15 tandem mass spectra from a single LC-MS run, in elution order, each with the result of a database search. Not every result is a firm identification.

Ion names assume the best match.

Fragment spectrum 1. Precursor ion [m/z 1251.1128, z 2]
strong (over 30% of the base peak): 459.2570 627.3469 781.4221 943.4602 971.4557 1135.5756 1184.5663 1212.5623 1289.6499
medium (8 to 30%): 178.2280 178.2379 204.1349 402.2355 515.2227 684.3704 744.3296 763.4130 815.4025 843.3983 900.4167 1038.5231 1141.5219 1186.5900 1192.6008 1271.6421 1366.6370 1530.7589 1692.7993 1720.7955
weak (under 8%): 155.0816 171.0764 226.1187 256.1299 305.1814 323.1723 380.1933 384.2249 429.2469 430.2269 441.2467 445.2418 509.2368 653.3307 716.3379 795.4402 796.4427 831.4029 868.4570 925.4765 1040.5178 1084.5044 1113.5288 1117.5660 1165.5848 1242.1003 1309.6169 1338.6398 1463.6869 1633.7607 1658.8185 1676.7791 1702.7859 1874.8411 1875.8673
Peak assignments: 155.0816 is internal-PG | 171.0764 is internal-P[Oxidation]G | 204.1349 is y2 | 226.1187 is internal-GAP | 256.1299 is internal-GPT | 305.1814 is y3 | 323.1723 is internal-APGP | 380.1933 is internal-PGPAG | 384.2249 is y4-18 | 402.2355 is y4 | 441.2467 is y5-18 | 459.2570 is y5 | 509.2368 is internal-PGPP[Oxidation]GS | 515.2227 is b5 | 627.3469 is y7 | 684.3704 is y8 | 716.3379 is a8 | 744.3296 is b8 | 763.4130 is y9-18 | 781.4221 is y9 | 815.4025 is a9 | 843.3983 is b9 | 868.4570 is y10 | 900.4167 is b10 | 925.4765 is y11 | 943.4602 is a11 | 971.4557 is b11 | 1038.5231 is y12 | 1084.5044 is b12 | 1113.5288 is a13 | 1117.5660 is y13-18 | 1135.5756 is y13 | 1141.5219 is b13 | 1184.5663 is a14 | 1192.6008 is y14 | 1212.5623 is b14 | 1242.1003 is precursor-18^2 | 1271.6421 is y15-18 | 1289.6499 is y15 | 1309.6169 is b15 | 1338.6398 is a16 | 1366.6370 is b16 | 1463.6869 is b17 | 1530.7589 is y18 | 1633.7607 is b19 | 1658.8185 is y20 | 1692.7993 is a20 | 1702.7859 is b20-18 | 1720.7955 is b20
What it could be:
- GDRGETGAVGAP[Oxidation]GAPGPP[Oxidation]GSPGPAGPTGK (confidence 90%)

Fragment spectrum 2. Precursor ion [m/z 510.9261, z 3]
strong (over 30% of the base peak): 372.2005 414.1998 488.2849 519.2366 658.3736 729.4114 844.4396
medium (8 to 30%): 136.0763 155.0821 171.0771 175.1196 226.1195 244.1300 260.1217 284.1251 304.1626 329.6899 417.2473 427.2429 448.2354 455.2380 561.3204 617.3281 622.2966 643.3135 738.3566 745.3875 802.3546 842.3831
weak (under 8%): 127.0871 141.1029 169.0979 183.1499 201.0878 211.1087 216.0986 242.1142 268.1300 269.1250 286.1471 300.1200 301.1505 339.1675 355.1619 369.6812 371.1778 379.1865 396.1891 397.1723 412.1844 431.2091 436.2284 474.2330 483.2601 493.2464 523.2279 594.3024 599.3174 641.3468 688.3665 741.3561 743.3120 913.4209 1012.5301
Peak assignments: 141.1029 is internal-PA-28 | 169.0979 is internal-PA | 175.1196 is y1 | 260.1217 is b4^2 | 284.1251 is internal-PAD | 329.6899 is y5^2 | 355.1619 is internal-PADA | 371.1778 is internal-PLC[Carbamidomethyl] | 372.2005 is b3 | 431.2091 is y3-17 | 448.2354 is y3 | 455.2380 is b4-64 | 519.2366 is b4 | 561.3204 is y4 | 641.3468 is y5-17 | 658.3736 is y5 | 729.4114 is y6 | 738.3566 is b7-64 | 802.3546 is b7 | 844.4396 is y7 | 1012.5301 is y9
What it could be:
- [Carbamidomethyl]-RSAM[Oxidation]PADAPLC[Carbamidomethyl]LR (confidence 70%)
- anything else (confidence 30%)

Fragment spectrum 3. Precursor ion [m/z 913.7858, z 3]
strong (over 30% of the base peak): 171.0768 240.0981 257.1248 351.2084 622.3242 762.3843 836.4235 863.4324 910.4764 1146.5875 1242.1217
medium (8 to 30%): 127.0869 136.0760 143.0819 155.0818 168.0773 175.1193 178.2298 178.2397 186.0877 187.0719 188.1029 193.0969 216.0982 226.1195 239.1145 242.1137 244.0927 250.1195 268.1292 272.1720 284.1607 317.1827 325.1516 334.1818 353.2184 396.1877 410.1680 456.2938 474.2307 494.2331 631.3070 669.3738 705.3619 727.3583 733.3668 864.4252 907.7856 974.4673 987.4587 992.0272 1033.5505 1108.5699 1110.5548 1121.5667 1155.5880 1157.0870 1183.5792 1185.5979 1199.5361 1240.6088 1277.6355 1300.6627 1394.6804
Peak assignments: 168.0773 is b2-18 | 186.0877 is b2 | 410.1680 is b5-17 | 494.2331 is y5-17 | 705.3619 is y7 | 762.3843 is y8 | 907.7856 is precursor-18^3 | 1121.5667 is y24^2 | 1157.0870 is y25^2 | 1185.5979 is y26^2 | 1277.6355 is y28^2
What it could be:
- QGPSGASGER[Label:13C(6)]GPPGPMGPP[Oxidation]GLAGPPGESGR[Label:13C(6)] (confidence 25%)
- QGPSGASGER[Label:13C(6)]GPP[Oxidation]GPMGPPGLAGPPGESGR[Label:13C(6)] (confidence 25%)
- anything else (confidence 50%)
Too few site-determining ions to place the modification firmly.

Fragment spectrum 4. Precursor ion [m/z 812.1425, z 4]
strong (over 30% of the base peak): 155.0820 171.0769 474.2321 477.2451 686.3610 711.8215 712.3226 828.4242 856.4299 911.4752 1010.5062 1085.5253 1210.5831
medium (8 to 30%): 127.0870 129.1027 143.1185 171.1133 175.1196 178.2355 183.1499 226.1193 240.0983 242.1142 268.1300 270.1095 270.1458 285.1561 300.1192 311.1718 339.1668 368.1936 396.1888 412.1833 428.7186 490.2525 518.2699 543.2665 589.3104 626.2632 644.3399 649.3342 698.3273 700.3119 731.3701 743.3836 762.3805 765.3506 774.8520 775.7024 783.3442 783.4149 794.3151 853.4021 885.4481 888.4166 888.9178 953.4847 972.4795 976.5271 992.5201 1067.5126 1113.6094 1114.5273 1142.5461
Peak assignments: 171.0769 is b2 | 175.1196 is y1 | 240.0983 is b3-18 | 242.1142 is internal-SGP | 268.1300 is internal-GPP[Oxidation] | 270.1095 is internal-GPD | 270.1458 is internal-P[Oxidation]GV | 285.1561 is y5-18^2 | 300.1192 is internal-GEP[Oxidation] | 412.1833 is b5 | 474.2321 is y4 | 543.2665 is y11^2 | 644.3399 is y6 | 731.3701 is y7 | 762.3805 is y17-18^2 | 774.8520 is b17^2 | 828.4242 is y8 | 885.4481 is y9 | 888.4166 is b20^2 | 888.9178 is b20^2 13C | 972.4795 is y10 | 1067.5126 is y11-18 | 1085.5253 is y11 | 1142.5461 is y12
What it could be:
- GP[Oxidation]SGPP[Oxidation]GPDGNKGEP[Oxidation]GVVGAVGTAGP[Oxidation]SGPSGLP[Oxidation]GER (confidence 20%)
- GPSGPP[Oxidation]GP[Oxidation]DGNKGEP[Oxidation]GVVGAVGTAGP[Oxidation]SGPSGLP[Oxidation]GER (confidence 5%)
- GPSGP[Oxidation]P[Oxidation]GPDGNKGEP[Oxidation]GVVGAVGTAGP[Oxidation]SGPSGLP[Oxidation]GER (confidence 5%)
- anything else (confidence 70%)
Too few site-determining ions to place the modification firmly.

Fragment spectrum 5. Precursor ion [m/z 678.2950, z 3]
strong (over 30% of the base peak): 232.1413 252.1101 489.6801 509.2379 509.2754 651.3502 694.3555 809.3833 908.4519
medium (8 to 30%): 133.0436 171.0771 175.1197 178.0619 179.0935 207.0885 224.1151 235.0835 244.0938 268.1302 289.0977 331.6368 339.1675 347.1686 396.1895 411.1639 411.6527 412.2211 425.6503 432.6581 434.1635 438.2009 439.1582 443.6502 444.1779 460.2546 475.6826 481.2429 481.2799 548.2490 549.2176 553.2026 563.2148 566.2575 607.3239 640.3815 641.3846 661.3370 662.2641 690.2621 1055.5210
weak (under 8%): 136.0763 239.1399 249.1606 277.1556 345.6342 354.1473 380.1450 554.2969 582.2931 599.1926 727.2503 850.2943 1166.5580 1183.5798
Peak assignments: 133.0436 is imm(C(cam)) | 175.1197 is y1 | 224.1151 is a2 | 232.1413 is y2 | 252.1101 is b2 | 289.0977 is internal-C[Carbamidomethyl]Q | 339.1675 is y6-17^2 | 345.6342 is b6^2 | 347.1686 is y3 | 396.1895 is y7-18^2 | 425.6503 is b7^2 | 439.1582 is internal-HGED | 460.2546 is y4 | 489.6801 is b8^2 | 553.2026 is b5 | 563.2148 is b9^2 | 607.3239 is y5 | 662.2641 is a6 | 690.2621 is b6 | 694.3555 is y6 | 809.3833 is y7 | 850.2943 is b7 | 908.4519 is y8 | 1055.5210 is y9 | 1166.5580 is y10-17 | 1183.5798 is y10
What it could be:
- [Carbamidomethyl]-GHGEDHC[Carbamidomethyl]QFVDSFLDGR (confidence 55%)
- GH[Carbamidomethyl]GEDHC[Carbamidomethyl]QFVDSFLDGR (confidence 15%)
- anything else (confidence 30%)
Too few site-determining ions to place the modification firmly.

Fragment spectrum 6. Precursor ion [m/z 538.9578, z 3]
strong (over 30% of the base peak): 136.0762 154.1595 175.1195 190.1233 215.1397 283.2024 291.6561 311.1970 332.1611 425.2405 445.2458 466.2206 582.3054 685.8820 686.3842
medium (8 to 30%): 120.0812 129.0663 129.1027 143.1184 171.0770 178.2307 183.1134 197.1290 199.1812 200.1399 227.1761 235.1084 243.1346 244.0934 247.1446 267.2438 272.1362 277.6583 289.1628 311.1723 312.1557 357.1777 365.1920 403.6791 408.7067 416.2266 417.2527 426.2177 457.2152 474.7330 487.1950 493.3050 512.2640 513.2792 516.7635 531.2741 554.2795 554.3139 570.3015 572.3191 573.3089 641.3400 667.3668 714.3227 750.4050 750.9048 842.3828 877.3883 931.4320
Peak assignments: 175.1195 is y1 | 215.1397 is a2 | 243.1346 is b2 | 272.1362 is y2-17 | 289.1628 is y2 | 357.1777 is b3 | 403.6791 is y6^2 | 426.2177 is y3 | 516.7635 is y8^2 | 554.2795 is y4 | 573.3089 is y9^2 | 667.3668 is y5
What it could be:
- LENLLLLDLQHNR, carrying an aluminium ion in place of three protons (+23.958 Da) at an undetermined site (confidence 90%)

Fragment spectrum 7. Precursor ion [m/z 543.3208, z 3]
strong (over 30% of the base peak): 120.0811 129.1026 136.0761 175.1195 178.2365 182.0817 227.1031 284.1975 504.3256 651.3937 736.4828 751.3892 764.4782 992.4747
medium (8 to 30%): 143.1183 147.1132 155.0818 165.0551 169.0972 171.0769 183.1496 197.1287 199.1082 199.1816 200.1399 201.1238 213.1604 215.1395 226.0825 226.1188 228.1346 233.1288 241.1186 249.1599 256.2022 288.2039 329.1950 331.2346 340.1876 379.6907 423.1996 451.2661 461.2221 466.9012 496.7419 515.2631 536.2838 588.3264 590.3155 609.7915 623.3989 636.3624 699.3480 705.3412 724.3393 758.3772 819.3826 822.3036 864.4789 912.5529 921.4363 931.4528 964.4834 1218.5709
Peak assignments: 120.0811 is imm(F) | 504.3256 is b4 | 623.3989 is a5 | 636.3624 is y7 | 651.3937 is b5 | 736.4828 is a6 | 751.3892 is y8 | 764.4782 is b6 | 864.4789 is y9
What it could be:
- R[Label:13C(6)]DIIFLLDGSANVGK[Label:2H(4)] (confidence 65%)
- anything else (confidence 35%)

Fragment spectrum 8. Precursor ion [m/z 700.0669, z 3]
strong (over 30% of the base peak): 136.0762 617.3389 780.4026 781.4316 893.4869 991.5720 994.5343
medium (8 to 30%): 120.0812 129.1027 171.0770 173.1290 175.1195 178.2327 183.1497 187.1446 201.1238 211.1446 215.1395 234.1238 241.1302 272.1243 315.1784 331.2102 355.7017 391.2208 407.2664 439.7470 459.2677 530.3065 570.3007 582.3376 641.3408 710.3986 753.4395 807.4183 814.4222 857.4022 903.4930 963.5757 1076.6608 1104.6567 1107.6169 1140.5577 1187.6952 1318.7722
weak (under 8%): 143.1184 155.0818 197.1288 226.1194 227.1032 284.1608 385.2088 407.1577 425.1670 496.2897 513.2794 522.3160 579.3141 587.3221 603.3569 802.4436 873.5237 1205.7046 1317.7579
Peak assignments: 136.0762 is imm(Y) | 155.0818 is internal-PG | 175.1195 is y1 | 183.1497 is internal-PL-28 | 187.1446 is internal-LT-28 | 197.1288 is internal-LT-18 | 211.1446 is internal-PL | 215.1395 is internal-LT | 315.1784 is b2 | 331.2102 is y3 | 355.7017 is b6^2 | 391.2208 is b7^2 | 439.7470 is b8^2 | 459.2677 is y4 | 496.2897 is b9^2 | 513.2794 is y5-17 | 530.3065 is y5 | 582.3376 is b5 | 603.3569 is b11^2 | 617.3389 is y6 | 710.3986 is b6 | 753.4395 is a7 | 780.4026 is y7 | 781.4316 is b7 | 893.4869 is y8 | 963.5757 is a9 | 991.5720 is b9 | 994.5343 is y9 | 1076.6608 is a10 | 1104.6567 is b10 | 1107.6169 is y10 | 1187.6952 is b11-18 | 1205.7046 is b11 | 1317.7579 is y12 | 1318.7722 is y12 13C
What it could be:
- [Carbamidomethyl]-TRPGLQAPLLTLYSAQGVR (confidence 55%)
- anything else (confidence 45%)

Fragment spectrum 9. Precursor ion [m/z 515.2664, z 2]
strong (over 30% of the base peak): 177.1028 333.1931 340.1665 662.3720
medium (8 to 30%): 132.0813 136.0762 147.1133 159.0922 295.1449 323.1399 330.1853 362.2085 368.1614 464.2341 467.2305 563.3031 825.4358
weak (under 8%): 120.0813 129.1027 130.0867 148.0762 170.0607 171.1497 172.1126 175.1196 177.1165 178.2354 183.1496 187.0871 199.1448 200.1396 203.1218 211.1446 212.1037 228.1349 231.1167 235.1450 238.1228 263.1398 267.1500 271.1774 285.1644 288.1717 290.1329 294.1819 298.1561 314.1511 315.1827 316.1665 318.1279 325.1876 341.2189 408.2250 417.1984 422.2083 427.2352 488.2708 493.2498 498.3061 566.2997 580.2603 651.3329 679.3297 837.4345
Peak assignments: 120.0813 is imm(F) | 129.1027 is y1-18 | 130.0867 is y1-17 | 136.0762 is imm(Y) | 147.1133 is y1 | 159.0922 is imm(W) | 171.1497 is internal-VV-28 | 177.1028 is a1 | 199.1448 is internal-VV | 203.1218 is internal-VM-28 | 231.1167 is internal-VM | 235.1450 is internal-YV-28 | 263.1398 is internal-YV | 290.1329 is internal-MW-28 | 315.1827 is y2-18 | 316.1665 is y2-17 | 318.1279 is internal-MW | 330.1853 is internal-VVM | 333.1931 is y2 | 340.1665 is a2 | 362.2085 is internal-YVV | 368.1614 is b2 | 417.1984 is internal-VMW | 464.2341 is y3 | 467.2305 is b3 | 493.2498 is internal-YVVM | 563.3031 is y4 | 566.2997 is b4 | 662.3720 is y5 | 679.3297 is b5-18 | 825.4358 is y6
What it could be:
- [Carbamidomethyl]-FYVVMWK (confidence 85%)
- anything else (confidence 15%)

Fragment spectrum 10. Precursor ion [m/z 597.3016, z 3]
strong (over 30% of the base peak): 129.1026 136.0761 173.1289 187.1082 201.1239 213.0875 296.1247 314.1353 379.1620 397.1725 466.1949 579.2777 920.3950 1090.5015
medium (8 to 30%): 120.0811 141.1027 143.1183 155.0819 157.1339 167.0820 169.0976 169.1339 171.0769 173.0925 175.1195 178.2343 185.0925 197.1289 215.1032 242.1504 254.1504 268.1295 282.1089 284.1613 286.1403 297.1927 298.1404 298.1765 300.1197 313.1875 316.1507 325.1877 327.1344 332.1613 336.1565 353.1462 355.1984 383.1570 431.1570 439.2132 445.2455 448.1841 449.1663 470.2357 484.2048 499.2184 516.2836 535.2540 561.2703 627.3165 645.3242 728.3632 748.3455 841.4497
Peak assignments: 120.0811 is imm(F) | 129.1026 is y1-18 | 187.1082 is a2 | 215.1032 is b2 | 298.1404 is b3-18 | 316.1507 is b3 | 470.2357 is y3 | 748.3455 is y5 | 920.3950 is y7 | 1090.5015 is y9
What it could be:
- DVTVTAIGIGDMFH[Carbamidomethyl]EK (confidence 35%)
- DVTVTAIGIGDMFHE[Carbamidomethyl]K (confidence 5%)
- anything else (confidence 60%)
Too few site-determining ions to place the modification firmly.

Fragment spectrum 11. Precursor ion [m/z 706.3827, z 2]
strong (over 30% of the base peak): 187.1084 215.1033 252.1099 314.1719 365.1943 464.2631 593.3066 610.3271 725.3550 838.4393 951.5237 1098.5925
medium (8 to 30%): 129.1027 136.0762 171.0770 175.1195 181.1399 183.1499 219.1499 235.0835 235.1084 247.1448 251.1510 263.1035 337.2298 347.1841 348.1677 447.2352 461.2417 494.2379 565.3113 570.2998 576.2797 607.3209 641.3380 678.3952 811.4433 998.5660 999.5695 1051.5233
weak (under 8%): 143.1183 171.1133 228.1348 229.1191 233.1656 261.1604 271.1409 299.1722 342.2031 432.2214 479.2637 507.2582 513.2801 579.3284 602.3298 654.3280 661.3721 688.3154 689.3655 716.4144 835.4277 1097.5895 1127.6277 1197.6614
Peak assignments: 181.1399 is y1 | 187.1084 is a2 | 215.1033 is b2 | 219.1499 is internal-VF-28 | 229.1191 is internal-LD | 233.1656 is internal-FL-28 | 247.1448 is internal-VF | 261.1604 is internal-FL | 314.1719 is b3 | 337.2298 is y3 | 342.2031 is internal-LLD | 461.2417 is b4 | 593.3066 is y6-17 | 610.3271 is y6 | 725.3550 is y7 | 838.4393 is y8 | 951.5237 is y9 | 1098.5925 is y10 | 1197.6614 is y11
What it could be:
- DVVFLLDGSEGVR[Label:13C(6)] (confidence 99%)

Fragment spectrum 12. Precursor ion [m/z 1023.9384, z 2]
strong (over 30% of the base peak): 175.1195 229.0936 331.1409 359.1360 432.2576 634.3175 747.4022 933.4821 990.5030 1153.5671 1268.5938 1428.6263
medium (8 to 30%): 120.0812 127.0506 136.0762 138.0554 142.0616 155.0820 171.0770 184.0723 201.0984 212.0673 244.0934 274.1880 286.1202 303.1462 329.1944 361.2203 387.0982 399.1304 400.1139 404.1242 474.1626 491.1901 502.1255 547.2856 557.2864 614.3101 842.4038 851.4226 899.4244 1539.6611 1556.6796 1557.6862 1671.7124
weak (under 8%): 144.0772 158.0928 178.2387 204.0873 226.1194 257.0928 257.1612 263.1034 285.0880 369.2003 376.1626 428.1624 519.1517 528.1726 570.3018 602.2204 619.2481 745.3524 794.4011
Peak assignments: 120.0812 is imm(F) | 136.0762 is imm(Y) | 144.0772 is a1 | 158.0928 is y1-17 | 175.1195 is y1 | 201.0984 is a2 | 212.0673 is b2-17 | 229.0936 is b2 | 244.0934 is internal-DQ | 257.1612 is y2-17 | 263.1034 is internal-FD | 274.1880 is y2 | 359.1360 is b3-17 | 361.2203 is y3 | 376.1626 is b3 | 404.1242 is internal-DQC[Carbamidomethyl] | 432.2576 is y4 | 474.1626 is b4-17 | 491.1901 is b4 | 519.1517 is internal-DQC[Carbamidomethyl]D | 547.2856 is y5 | 602.2204 is b5-17 | 619.2481 is b5 | 634.3175 is y6 | 747.4022 is y7 | 933.4821 is y8 | 990.5030 is y9 | 1153.5671 is y10 | 1268.5938 is y11 | 1428.6263 is y12 | 1539.6611 is y13-17 | 1556.6796 is y13 | 1557.6862 is y13 13C | 1671.7124 is y14
What it could be:
- [Carbamidomethyl]-NGFDQC[Carbamidomethyl]DYGWLSDASVR (confidence 35%)
- anything else (confidence 65%)

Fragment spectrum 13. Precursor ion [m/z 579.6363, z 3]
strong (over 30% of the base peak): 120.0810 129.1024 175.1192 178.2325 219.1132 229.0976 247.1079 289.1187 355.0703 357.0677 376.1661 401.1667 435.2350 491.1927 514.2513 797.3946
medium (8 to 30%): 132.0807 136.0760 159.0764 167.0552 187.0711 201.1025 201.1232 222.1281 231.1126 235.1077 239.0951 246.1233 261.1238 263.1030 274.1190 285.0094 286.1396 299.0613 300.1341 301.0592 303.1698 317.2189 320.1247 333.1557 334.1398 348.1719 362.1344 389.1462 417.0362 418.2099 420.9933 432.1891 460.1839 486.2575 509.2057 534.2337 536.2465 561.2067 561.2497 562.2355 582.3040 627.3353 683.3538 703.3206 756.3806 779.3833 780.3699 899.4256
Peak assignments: 120.0810 is imm(F) | 129.1024 is a1 | 136.0760 is imm(Y) | 175.1192 is y1 | 286.1396 is b2 | 401.1667 is b3 | 418.2099 is y3-17 | 435.2350 is y3 | 486.2575 is a4 | 514.2513 is b4 | 582.3040 is y4 | 627.3353 is b5 | 683.3538 is y5 | 756.3806 is b6 | 779.3833 is y6-18 | 780.3699 is y6-17 | 797.3946 is y6
What it could be:
- [Carbamidomethyl]-VEDIIEAINTFPYR (confidence 70%)
- anything else (confidence 30%)

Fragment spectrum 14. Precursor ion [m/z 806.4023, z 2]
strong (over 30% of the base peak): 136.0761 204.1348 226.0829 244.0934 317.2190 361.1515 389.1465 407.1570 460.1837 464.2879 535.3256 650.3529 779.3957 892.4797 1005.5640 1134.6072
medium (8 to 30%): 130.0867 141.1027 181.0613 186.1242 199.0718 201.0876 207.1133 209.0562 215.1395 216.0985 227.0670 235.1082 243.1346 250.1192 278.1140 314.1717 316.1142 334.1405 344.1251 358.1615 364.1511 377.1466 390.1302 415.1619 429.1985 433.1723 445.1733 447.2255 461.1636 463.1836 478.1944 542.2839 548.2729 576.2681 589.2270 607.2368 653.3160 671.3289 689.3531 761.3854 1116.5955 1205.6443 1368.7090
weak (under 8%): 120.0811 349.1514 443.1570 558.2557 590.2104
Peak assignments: no assignments
What it could be: not identified

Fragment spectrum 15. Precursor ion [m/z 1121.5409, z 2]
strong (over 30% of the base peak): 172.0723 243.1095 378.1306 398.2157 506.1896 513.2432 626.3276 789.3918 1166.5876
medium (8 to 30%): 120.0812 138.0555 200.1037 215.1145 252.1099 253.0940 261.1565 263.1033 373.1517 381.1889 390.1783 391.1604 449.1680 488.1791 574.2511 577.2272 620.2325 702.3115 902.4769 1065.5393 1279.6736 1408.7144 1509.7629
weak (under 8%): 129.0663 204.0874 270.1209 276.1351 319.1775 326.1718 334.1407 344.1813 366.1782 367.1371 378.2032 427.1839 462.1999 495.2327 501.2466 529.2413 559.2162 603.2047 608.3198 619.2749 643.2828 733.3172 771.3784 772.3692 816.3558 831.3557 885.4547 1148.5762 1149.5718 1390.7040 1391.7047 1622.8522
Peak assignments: 120.0812 is imm(F) | 129.0663 is internal-GA | 172.0723 is b2 | 215.1145 is a3 | 243.1095 is b3 | 252.1099 is internal-HN | 253.0940 is internal-DH | 261.1565 is y2 | 263.1033 is internal-FD | 276.1351 is internal-GAF | 326.1718 is internal-LTE-18 | 334.1407 is internal-AFD | 344.1813 is internal-LTE | 366.1782 is internal-LDH | 367.1371 is internal-DHN | 378.1306 is internal-FDD | 378.2032 is internal-LTY | 381.1889 is y3-17 | 390.1783 is b4 | 391.1604 is internal-GAFD | 398.2157 is y3 | 449.1680 is internal-AFDD | 495.2327 is y4-18 | 513.2432 is y4 | 529.2413 is internal-YLDH | 608.3198 is y5-18 | 620.2325 is b6 | 626.3276 is y5 | 733.3172 is b7 | 771.3784 is y6-18 | 772.3692 is y6-17 | 789.3918 is y6 | 816.3558 is b8-18 | 885.4547 is y7-17 | 902.4769 is y7 | 1065.5393 is y8 | 1148.5762 is y9-18 | 1149.5718 is y9-18 13C | 1166.5876 is y9 | 1279.6736 is y10 | 1390.7040 is y11-18 | 1391.7047 is y11-18 13C | 1408.7144 is y11 | 1509.7629 is y12 | 1622.8522 is y13
What it could be:
- [Carbamyl]-AGAFDDLTELTYLYLDHNK (confidence 85%)
- anything else (confidence 15%)

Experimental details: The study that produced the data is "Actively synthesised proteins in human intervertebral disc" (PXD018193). Biological source: Homo sapiens. Sample details: material: annulus fibrosus; clinical group: adolescent idiopathic scoliosis (young, non-degenerated); treatment: ex vivo explant culture with heavy arginine and lysine in hypoxia (1% oxygen); time: 7 days; medium: arginine- and lysine-free alpha-MEM with 10% dialysed FBS, Arg6 and Lys4. Protein digestion was performed with trypsin. Instrument: Orbitrap Fusion Lumos (fragmentation by HCD).